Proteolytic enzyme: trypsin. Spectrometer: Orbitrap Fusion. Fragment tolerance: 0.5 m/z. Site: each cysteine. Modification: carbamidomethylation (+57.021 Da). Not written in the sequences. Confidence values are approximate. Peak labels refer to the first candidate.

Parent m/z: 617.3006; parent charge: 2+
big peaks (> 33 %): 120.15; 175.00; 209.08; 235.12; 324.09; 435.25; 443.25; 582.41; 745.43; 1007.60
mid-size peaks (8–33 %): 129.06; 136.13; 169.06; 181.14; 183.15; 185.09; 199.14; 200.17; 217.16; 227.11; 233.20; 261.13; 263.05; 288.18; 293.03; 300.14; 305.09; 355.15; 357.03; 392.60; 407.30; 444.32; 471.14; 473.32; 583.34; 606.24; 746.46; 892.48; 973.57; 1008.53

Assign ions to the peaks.
| m/z | ion |
|---|---|
| 175.00 | y1 |
| 288.18 | y2 |
| 435.25 | y3 |
| 582.41 | y4 |
| 745.43 | y5 |
| 892.48 | y6 |
| 1007.60 | y7 |
| 227.11 | b2 |
| 209.08 | b2-H2O |
| 324.09 | b3-H2O |
| 471.14 | b4-H2O |
| 199.14 | a2 |
| 120.15 | immonium F |
| 136.13 | immonium Y |
| 583.34 | y4 M+1 |
| 746.46 | y5 M+1 |
| 1008.53 | y7 M+1 |

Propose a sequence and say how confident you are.
EPDFYFFIR (99%)

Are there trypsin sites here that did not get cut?
It has none.

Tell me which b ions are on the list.
b2.